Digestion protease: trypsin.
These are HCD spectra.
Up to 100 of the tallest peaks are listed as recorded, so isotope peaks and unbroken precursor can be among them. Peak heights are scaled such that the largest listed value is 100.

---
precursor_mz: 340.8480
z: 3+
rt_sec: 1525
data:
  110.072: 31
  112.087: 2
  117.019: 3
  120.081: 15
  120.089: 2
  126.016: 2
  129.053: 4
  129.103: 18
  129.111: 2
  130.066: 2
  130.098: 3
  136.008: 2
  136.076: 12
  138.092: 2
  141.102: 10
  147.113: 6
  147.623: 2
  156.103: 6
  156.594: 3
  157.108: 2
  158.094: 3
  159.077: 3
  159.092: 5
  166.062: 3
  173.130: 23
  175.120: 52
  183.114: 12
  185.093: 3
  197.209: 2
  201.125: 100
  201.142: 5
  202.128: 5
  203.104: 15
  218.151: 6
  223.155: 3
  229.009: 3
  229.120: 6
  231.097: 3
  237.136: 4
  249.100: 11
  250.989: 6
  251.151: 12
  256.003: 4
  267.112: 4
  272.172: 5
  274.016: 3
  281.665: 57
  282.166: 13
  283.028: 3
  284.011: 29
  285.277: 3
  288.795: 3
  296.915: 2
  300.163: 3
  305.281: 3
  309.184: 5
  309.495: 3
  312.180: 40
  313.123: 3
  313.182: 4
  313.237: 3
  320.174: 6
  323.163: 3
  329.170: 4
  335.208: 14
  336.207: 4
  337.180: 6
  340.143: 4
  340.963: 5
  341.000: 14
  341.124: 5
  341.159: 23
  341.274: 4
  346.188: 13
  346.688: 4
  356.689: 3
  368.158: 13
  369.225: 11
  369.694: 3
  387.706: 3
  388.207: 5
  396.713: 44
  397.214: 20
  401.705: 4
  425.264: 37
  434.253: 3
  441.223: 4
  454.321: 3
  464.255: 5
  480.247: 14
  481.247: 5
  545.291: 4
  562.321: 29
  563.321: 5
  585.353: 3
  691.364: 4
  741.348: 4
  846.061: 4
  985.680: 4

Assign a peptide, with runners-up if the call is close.
DLTEHLHR (confidence 0.99)

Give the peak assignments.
{"201.125": "a(2)", "281.665": "y(4)++", "175.120": "y(1)", "396.713": "y(6)++", "312.180": "y(2)", "425.264": "y(3)", "110.072": "immonium H", "562.321": "y(4)", "397.214": "y(6)++ isotope", "203.104": "TE-CO internal", "346.188": "y(5)++", "282.166": "y(4)++ isotope", "368.158": "TEH internal", "251.151": "HL internal", "249.100": "EH-H2O internal", "229.120": "b(2)", "337.180": "y(5)-H2O++", "202.128": "a(2) isotope", "563.321": "y(4) isotope", "267.112": "EH internal", "691.364": "y(5)", "313.182": "y(2) isotope", "346.688": "y(5)++ isotope", "387.706": "y(6)-H2O++", "158.094": "y(1)-NH3", "231.097": "TE internal", "223.155": "HL-CO internal", "156.594": "y(2)++", "157.108": "y(1)-H2O", "112.087": "immonium R-NH3"}